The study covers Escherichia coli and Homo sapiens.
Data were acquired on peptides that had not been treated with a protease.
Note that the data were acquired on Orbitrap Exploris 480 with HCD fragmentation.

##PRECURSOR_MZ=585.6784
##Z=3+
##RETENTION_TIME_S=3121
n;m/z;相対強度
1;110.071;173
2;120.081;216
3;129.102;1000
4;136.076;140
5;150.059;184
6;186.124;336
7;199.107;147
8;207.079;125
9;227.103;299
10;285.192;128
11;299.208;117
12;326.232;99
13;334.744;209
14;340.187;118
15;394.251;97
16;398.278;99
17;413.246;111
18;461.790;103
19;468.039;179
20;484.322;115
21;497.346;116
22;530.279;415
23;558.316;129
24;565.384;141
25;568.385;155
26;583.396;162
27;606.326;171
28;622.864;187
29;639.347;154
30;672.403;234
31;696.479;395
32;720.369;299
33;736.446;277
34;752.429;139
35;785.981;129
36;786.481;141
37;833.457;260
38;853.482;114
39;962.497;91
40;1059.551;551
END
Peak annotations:
150.059,y1 +M
207.079,y2 +G
606.326,y6
720.369,y7 +N
833.457,y8 +L
962.497,y9 +E
1059.551,y10 +P
530.279,y10++
299.208,b3 +KAV
484.322,b5 +GK
583.396,b6 +V
696.479,b7 +I
461.790,b9++ +PE
565.384,b6-H2O
285.192,internal VGK
340.187,internal IPE
398.278,internal GKVI
639.347,internal PELNGK
Peptide matches: {"KAVGKVIPELNGKLTGM": "50%", "KAVGKVLPELNGKLTGM": "50%"}
Observed mass: 1754.013 Da